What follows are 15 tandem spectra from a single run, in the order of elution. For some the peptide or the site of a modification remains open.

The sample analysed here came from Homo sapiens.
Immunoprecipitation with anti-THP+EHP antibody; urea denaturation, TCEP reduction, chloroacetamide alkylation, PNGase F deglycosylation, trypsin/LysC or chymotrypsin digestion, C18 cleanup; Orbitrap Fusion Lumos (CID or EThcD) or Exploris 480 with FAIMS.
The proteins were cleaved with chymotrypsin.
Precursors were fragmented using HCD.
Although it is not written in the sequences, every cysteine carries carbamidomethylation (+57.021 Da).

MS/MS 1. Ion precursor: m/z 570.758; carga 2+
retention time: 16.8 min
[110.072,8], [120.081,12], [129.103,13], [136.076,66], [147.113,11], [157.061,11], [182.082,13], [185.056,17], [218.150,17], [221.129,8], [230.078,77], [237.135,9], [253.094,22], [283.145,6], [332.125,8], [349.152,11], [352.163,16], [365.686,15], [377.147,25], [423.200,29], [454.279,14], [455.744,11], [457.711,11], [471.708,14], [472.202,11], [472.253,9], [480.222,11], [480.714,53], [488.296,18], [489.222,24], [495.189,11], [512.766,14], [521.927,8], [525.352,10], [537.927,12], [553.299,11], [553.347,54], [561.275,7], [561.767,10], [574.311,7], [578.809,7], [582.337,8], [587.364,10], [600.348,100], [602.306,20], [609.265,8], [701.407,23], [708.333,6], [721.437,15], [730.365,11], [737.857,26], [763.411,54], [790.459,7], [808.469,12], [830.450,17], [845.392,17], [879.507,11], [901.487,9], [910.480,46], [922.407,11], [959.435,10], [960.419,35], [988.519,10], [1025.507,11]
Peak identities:
mz,ion
182.082,y(1)
253.094,b(2)
352.163,b(3)
489.222,b(4)
602.306,b(5)
730.365,b(6)
365.686,b(6)++
845.392,b(7)
423.200,b(7)++
959.435,b(8)
480.222,b(8)++
471.708,b(8)-NH3++
574.311,a(5)
110.072,imm H
136.076,imm Y
Hits:
* DHVHLQDNY | 0.95
Modifications: none
Bonds covered: 7 of 8
Species: Homo sapiens

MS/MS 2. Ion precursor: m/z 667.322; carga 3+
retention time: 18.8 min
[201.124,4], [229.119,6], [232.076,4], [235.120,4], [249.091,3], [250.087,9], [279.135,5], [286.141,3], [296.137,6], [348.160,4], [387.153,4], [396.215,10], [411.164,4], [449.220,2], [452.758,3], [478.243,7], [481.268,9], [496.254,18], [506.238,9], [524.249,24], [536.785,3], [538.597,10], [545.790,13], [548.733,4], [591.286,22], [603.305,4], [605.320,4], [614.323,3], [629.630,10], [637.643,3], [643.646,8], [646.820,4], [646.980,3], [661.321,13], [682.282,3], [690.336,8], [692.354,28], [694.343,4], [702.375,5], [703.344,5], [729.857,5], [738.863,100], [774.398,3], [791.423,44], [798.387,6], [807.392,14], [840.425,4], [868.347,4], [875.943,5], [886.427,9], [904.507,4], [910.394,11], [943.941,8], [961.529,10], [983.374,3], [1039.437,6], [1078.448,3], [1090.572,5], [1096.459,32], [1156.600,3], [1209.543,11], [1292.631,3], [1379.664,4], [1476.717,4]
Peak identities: nothing assigned
Hits: unassigned

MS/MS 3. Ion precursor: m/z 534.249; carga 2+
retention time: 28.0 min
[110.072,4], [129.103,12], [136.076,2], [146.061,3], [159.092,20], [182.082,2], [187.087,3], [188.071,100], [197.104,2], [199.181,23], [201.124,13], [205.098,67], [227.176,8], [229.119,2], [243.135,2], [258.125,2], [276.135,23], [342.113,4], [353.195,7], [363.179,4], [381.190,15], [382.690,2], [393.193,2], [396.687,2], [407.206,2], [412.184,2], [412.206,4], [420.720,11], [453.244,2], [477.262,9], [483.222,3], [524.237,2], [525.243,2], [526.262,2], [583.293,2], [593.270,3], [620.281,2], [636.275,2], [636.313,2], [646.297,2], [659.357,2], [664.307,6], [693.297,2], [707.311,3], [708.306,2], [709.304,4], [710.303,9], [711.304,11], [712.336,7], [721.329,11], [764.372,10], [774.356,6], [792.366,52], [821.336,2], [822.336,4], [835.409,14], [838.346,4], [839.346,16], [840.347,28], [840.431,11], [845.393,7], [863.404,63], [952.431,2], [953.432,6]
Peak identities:
mz,ion
205.098,y(1)
276.135,y(2)
381.190,b(4)
593.270,b(6)
664.307,b(7)
721.329,b(8)
792.366,b(9)
396.687,b(9)++
863.404,b(10)
187.087,y(1)-H2O
258.125,y(2)-H2O
363.179,b(4)-H2O
646.297,b(7)-H2O
774.356,b(9)-H2O
845.393,b(10)-H2O
129.103,a(2)
353.195,a(4)
636.313,a(7)
764.372,a(9)
835.409,a(10)
525.243,parent-H2O++
412.184,internal PDAGA
483.222,internal PDAGAA
110.072,imm H
159.092,imm W
Hits:
* GVSHPDAGAAW | 0.98
Modifications: none
Bonds covered: 6 of 10
Species: Homo sapiens

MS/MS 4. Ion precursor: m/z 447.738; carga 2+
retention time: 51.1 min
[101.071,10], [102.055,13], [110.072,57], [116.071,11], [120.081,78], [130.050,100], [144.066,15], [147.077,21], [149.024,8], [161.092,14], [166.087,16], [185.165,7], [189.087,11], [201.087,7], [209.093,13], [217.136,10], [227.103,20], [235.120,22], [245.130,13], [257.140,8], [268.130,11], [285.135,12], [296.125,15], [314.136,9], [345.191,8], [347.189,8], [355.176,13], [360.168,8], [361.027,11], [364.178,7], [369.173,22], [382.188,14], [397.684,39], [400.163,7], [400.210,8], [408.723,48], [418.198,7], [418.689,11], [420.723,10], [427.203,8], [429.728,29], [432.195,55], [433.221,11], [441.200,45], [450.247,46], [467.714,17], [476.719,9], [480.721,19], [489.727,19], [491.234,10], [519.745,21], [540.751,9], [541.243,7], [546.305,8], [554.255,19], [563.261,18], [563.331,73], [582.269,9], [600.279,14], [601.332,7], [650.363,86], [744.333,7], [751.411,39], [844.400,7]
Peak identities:
mz,ion
166.087,y(1)
450.247,y(3)
563.331,y(4)
650.363,y(5)
751.411,y(6)
144.066,b(1)
601.332,b(5)
433.221,y(3)-NH3
546.305,y(4)-NH3
227.103,b(2)-H2O
314.136,b(3)-H2O
116.071,a(1)
101.071,imm Q
120.081,imm F
Hits:
* (+42.01)-TTSIRQF | 0.99
Modifications: acetylation on the N-terminus
Bonds covered: 6 of 6
Species: Homo sapiens

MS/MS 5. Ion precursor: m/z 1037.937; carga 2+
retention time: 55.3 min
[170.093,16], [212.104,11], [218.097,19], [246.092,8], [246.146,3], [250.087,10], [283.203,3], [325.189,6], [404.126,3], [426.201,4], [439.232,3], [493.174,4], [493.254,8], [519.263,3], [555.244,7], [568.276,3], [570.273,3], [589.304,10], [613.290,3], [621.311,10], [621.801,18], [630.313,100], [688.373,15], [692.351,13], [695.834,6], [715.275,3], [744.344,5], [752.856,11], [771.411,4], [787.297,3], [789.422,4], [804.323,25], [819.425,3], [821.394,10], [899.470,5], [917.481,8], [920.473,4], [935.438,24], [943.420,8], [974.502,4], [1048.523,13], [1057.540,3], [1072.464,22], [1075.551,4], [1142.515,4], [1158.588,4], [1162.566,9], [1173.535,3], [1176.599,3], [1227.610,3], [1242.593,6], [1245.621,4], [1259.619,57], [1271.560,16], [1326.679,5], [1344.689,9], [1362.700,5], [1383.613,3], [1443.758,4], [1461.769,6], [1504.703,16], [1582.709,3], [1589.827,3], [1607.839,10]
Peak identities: nothing assigned
Hits: not identified

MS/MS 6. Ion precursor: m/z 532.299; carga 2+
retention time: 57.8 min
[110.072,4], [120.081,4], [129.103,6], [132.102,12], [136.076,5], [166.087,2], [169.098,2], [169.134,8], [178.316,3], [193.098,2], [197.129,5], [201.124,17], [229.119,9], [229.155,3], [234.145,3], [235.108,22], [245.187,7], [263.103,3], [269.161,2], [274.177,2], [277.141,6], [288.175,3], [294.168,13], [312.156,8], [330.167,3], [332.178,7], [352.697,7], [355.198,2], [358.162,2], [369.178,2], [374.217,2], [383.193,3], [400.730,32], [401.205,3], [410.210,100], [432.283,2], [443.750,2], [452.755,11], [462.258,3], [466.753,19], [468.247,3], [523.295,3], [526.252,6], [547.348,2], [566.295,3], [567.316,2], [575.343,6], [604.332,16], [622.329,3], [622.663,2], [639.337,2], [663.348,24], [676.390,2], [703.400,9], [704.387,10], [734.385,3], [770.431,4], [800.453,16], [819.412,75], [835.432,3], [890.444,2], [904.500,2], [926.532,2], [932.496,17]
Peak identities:
mz,ion
132.102,y(1)
245.187,y(2)
770.431,y(7)
926.532,y(8)
294.168,b(2)
462.258,b(4)
575.343,b(5)
288.175,b(5)++
704.387,b(6)
352.697,b(6)++
819.412,b(7)
410.210,b(7)++
932.496,b(8)
466.753,b(8)++
277.141,b(2)-NH3
401.205,b(7)-H2O++
547.348,a(5)
676.390,a(6)
904.500,a(8)
523.295,parent-H2O++
169.098,internal PA
201.124,internal DL-CO
229.119,internal DL
358.162,internal LED
526.252,internal PALED
639.337,internal PALEDL
110.072,imm H
Hits:
* HRPALEDLL | 0.95
Modifications: none
Bonds covered: 7 of 8

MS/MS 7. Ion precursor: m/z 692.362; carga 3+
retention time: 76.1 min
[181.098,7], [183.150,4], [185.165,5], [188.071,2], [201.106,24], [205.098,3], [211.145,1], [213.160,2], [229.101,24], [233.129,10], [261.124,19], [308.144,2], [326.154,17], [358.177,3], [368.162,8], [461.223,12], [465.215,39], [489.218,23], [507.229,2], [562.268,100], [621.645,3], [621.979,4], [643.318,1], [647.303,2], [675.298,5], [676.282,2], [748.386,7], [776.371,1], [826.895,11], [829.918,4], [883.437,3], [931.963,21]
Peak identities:
mz,ion
205.098,y(1)
368.162,y(2)
776.371,y(12)++
826.895,y(13)++
883.437,y(14)++
931.963,y(15)++
621.645,y(15)+++
213.160,b(2)
185.165,a(2)
621.979,y(15)+++ M+1
Hits:
* IVPITSIRDGRQQQDYW | 0.90
Modifications: none
Bonds covered: 6 of 16
Species: Homo sapiens

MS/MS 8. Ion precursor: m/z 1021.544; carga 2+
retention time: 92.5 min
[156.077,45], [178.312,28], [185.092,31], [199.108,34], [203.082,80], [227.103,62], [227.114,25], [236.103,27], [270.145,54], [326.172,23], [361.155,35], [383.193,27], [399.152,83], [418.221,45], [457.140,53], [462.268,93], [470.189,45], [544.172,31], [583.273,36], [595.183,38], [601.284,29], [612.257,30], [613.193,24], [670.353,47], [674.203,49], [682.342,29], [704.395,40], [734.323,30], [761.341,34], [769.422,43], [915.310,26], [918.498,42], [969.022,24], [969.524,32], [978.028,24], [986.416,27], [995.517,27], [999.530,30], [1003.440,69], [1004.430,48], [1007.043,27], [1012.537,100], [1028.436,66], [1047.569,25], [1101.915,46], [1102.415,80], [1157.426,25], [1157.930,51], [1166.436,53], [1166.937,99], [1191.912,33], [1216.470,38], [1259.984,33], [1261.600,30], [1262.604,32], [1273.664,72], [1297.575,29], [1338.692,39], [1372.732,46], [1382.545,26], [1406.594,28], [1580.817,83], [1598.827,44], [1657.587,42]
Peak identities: nothing assigned
Hits: no peptide assigned

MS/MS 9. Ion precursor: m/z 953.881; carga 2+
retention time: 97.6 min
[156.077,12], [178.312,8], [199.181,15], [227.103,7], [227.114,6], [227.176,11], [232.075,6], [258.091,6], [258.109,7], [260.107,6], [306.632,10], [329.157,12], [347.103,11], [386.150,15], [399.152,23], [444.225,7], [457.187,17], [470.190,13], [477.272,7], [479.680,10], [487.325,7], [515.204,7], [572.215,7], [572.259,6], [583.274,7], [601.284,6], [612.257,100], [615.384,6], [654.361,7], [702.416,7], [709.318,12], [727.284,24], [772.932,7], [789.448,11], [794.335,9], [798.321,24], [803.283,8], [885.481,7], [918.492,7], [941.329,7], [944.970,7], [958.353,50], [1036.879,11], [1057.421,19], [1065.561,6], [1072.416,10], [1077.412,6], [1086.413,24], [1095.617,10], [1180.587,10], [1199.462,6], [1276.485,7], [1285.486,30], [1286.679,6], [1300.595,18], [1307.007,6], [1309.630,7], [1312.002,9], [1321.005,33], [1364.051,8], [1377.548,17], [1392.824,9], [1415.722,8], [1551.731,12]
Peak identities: nothing assigned
Hits: no peptide assigned

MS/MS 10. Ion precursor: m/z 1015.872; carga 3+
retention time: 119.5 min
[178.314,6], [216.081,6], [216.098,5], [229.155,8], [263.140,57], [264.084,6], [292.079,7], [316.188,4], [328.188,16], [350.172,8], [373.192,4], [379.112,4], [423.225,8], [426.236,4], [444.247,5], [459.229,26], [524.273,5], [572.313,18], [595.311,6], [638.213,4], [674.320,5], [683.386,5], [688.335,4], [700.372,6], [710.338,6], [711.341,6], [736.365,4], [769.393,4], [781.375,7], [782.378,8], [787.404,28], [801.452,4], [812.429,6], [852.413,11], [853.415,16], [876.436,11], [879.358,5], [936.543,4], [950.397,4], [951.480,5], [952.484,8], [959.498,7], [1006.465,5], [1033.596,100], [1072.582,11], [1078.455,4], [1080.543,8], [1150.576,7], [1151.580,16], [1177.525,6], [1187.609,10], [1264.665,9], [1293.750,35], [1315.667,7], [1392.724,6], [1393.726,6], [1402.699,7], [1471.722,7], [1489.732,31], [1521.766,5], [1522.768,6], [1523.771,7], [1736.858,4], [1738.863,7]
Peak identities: nothing assigned
Hits: unknown

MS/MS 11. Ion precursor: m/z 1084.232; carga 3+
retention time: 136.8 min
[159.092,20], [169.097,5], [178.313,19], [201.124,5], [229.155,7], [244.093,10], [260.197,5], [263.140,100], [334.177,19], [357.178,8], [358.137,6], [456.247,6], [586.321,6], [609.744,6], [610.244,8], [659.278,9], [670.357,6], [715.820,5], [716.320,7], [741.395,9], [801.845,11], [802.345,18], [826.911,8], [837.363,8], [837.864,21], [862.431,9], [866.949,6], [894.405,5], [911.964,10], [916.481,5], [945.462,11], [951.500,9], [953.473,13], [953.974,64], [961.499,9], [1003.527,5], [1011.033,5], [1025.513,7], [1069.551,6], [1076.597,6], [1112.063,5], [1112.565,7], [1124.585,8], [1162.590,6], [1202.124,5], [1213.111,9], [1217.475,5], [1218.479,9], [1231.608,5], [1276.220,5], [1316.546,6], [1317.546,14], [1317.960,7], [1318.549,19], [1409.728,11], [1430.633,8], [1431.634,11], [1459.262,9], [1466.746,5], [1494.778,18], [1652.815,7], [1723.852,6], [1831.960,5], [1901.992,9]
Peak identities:
mz,ion
263.140,y(2)
334.177,y(3)
1003.527,y(10)
201.124,b(2)
586.321,b(6)
1124.585,b(22)++
1409.728,b(28)++
1459.262,b(29)++
1494.778,b(30)++
1466.746,y(29)-NH3++
1069.551,b(11)-H2O
Hits:
* VTTNGIIATSEPPAKESHPGLFPPTFGAVAPF | 0.60
* something else | 0.40

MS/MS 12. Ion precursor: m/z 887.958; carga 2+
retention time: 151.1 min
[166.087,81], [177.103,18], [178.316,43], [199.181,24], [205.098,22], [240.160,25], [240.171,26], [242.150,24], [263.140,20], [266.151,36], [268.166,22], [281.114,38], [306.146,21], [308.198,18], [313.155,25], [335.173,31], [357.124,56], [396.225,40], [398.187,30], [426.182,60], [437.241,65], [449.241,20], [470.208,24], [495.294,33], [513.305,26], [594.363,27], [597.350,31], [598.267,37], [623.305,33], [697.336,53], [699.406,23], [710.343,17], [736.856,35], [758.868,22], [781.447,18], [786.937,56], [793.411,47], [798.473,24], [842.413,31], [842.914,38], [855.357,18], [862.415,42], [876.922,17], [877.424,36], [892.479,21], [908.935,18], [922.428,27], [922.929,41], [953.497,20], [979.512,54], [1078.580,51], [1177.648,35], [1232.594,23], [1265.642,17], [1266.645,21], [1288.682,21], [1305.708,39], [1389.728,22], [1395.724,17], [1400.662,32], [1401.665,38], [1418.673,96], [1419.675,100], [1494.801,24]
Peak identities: nothing assigned
Hits: no reliable match

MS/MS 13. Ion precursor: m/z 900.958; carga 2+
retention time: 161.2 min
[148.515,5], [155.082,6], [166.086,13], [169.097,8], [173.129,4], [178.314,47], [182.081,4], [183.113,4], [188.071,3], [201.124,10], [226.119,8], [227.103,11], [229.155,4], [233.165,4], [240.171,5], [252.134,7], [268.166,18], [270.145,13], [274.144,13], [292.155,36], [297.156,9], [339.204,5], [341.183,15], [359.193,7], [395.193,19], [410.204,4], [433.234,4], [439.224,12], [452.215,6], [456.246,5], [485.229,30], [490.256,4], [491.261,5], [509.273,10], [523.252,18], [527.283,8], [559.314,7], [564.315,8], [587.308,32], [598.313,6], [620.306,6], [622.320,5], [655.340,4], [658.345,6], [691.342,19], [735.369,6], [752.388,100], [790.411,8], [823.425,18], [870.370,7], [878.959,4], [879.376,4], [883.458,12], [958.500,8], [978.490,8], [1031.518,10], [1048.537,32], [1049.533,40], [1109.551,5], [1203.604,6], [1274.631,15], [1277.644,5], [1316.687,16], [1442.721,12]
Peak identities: nothing assigned
Hits: unassigned

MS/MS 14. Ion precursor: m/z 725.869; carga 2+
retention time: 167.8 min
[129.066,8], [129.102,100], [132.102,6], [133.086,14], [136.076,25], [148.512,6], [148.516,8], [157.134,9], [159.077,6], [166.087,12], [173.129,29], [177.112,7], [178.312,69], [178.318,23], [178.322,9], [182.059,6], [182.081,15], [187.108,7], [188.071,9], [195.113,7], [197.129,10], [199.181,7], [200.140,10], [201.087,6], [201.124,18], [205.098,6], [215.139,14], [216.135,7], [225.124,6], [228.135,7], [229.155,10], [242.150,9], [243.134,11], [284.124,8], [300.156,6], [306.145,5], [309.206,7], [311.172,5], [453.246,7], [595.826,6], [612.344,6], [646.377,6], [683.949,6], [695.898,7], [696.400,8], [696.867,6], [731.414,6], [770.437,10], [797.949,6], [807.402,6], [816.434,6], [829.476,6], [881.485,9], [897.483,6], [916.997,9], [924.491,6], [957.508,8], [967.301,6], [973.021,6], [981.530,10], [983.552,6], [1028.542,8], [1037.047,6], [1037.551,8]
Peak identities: nothing assigned
Hits: unidentified

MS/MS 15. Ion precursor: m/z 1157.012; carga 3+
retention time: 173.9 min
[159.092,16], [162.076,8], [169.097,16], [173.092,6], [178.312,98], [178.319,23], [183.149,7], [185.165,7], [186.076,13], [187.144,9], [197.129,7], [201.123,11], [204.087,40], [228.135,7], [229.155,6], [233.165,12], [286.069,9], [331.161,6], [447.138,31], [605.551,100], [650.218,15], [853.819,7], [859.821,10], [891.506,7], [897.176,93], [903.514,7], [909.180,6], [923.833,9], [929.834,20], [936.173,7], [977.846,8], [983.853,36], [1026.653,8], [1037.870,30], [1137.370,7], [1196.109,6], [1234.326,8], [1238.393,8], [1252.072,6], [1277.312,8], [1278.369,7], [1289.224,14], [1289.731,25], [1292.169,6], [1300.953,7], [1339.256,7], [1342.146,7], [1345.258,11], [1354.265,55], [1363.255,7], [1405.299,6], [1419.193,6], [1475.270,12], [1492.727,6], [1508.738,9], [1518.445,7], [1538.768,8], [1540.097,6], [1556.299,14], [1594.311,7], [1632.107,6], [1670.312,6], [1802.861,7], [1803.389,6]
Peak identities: nothing assigned
Hits: no confident match